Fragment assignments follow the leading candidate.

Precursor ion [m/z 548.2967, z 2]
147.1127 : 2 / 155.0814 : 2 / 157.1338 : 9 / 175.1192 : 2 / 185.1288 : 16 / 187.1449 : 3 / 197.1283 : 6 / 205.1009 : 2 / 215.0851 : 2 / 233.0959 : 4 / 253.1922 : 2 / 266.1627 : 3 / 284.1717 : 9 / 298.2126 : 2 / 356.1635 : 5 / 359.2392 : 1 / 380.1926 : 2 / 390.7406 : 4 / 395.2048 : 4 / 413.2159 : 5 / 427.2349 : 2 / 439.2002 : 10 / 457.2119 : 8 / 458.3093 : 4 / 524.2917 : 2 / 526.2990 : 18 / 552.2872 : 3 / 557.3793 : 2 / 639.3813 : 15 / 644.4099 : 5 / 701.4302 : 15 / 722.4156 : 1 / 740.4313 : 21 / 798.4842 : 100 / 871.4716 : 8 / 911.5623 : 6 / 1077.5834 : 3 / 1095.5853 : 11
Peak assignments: 147.1127 = y1; 197.1283 = a2; 266.1627 = y2-H2O; 284.1717 = y2; 356.1635 = b3; 380.1926 = IEH internal; 395.2048 = y3-H2O; 413.2159 = y3; 427.2349 = y7-H2O^2; 439.2002 = b4-H2O; 457.2119 = b4; 526.2990 = y4; 552.2872 = b5-H2O; 639.3813 = y5; 722.4156 = y6-H2O; 740.4313 = y6; 871.4716 = y7; 1095.5853 = prec
Plausible peptides:
1. (pyro)-QIMTIIEHK: 99%
Share of listed intensity explained: 41% | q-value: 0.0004 | Order taken from the database: Q1-I2

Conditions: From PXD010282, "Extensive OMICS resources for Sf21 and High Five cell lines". Organisms in this study: Spodoptera frugiperda and Trichoplusia ni. Experimental condition: strain: High Five; material: cells; extract: tryptic peptides, high pH reversed-phase prefractionated; method: MaxQuant Andromeda peak list, HCD FTMS. Cleaved with trypsin. These are deconvoluted peaks, so an ion of higher charge, the precursor included, can appear at its 1+ m/z.